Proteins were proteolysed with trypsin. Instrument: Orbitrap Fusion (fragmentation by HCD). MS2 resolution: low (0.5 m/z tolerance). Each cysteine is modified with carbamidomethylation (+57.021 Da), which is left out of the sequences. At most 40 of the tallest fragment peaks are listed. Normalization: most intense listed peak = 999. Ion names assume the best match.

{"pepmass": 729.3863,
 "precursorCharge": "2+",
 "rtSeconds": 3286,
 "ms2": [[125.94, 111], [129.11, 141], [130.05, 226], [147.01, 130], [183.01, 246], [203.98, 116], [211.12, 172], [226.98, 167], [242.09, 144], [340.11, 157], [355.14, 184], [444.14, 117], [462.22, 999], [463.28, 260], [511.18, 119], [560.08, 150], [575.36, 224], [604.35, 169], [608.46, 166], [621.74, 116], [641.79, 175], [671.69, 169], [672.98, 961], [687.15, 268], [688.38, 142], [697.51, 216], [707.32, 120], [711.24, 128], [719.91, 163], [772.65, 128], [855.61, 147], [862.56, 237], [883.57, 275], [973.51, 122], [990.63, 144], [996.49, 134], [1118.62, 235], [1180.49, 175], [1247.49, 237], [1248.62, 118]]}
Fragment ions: 147.01 (y1 +K), 462.22 (y4 +PSM), 575.36 (y5 +L), 862.56 (y8 +SSL), 990.63 (y9 +Q), 1118.62 (y10 +Q), 560.08 (y10^2+), 1247.49 (y11 +E), 672.98 (y12^2+ +P), 211.12 (b2 +LP), 340.11 (b3 +E), 883.57 (b8), 996.49 (b9 +L), 1180.49 (b11 +PS), 129.11 (y1-H2O), 130.05 (y1-NH3), 444.14 (y4-H2O), 973.51 (y9-NH3), 183.01 (a2), 463.28 (y4 isotope), 1248.62 (y11 isotope)
Suggested sequence: LPEQQSSLLPSMK - 0.99
PTMs: none | Monoisotopic mass: 1456.7596 Da | Intensity explained: 65% | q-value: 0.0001 | Measured neutral mass: 1456.758 Da | Residues the ladder does not order: S6-L8, P10-S11